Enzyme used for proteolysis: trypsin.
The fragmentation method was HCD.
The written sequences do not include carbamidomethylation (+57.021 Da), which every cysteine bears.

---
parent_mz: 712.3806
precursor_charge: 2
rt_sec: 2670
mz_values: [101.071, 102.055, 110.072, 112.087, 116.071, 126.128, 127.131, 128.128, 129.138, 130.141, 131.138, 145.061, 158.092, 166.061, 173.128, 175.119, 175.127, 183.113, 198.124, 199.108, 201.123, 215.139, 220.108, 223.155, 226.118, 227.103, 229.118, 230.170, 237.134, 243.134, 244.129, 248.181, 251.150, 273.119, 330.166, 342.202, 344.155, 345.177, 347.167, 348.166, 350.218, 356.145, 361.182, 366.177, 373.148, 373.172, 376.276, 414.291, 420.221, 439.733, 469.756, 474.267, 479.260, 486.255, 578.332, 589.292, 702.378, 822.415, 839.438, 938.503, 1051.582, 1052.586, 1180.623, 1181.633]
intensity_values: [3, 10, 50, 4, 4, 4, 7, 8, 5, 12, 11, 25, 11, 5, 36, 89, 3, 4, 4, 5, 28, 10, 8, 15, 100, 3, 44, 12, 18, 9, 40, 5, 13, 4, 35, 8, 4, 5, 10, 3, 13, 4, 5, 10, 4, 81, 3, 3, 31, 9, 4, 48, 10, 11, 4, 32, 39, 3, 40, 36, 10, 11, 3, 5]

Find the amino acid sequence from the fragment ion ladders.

Neutral precursor mass: 1422.747 Da, from m/z 712.3806 at charge 2+.

y series, C-terminal end first, starting from the mass of water plus a proton (19.018):
y1 175.119: +156.101 = R
y? 361.182: +186.063 = a gap that fits W, or A + D, or E + G (order open)
y? 474.267: +113.085 = L/I
y? 589.292: +115.025 = D
y? 702.378: +113.086 = L/I
y? 839.438: +137.060 = H
y? 938.503: +99.065 = V
y? 1051.582: +113.079 = L/I
y? 1180.623: +129.041 = E
From the final y ion to the full peptide (MH+): 243.13 = a gap that fits D + K, or R + S (order open)

b series, N-terminal end first, starting from the mass of a proton (1.007):
b? 145.061: +144.054 = a gap that fits G + S (order open)
b? 244.129: +99.068 = V
b? 373.172: +129.043 = E
b? 486.255: +113.083 = L/I

From these steps alone: [gap 144.054]VELVHLDL[gap 186.063]R. Each L may be isoleucine.

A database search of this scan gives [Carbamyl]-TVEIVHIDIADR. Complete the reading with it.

Gap 144.054 -> [Carbamyl]-T (144.053)
Gap 186.063 -> AD (186.064)
Peptide mass: 1422.747 Da (calculated).

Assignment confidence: 99%
Peak annotations: 226.118 -> b2-H2O | 175.119 -> y1 | 373.172 -> b3 | 110.072 -> immonium H | 474.267 -> y4 | 229.118 -> internal VE | 839.438 -> y7 | 244.129 -> b2 | 702.378 -> y6 | 938.503 -> y8 | 589.292 -> y5 | 420.221 -> y7 2+ | 201.123 -> internal VE-CO | 145.061 -> b1 | 237.134 -> internal VH | 223.155 -> internal HI-CO | 350.218 -> internal IVH | 251.150 -> internal HI | 1052.586 -> y9 isotope | 158.092 -> y1-NH3 | 486.255 -> b4 | 1051.582 -> y9 | 366.177 -> internal HID | 102.055 -> immonium E | 479.260 -> internal EIVH | 215.139 -> internal EI-CO | 243.134 -> internal EI | 342.202 -> internal VEI | 361.182 -> y3 | 1181.633 -> y10 isotope | 345.177 -> a3 | 469.756 -> y8 2+ | 112.087 -> immonium R-NH3 | 344.155 -> y3-NH3 | 273.119 -> y2-NH3 | 822.415 -> y7-NH3 | 1180.623 -> y10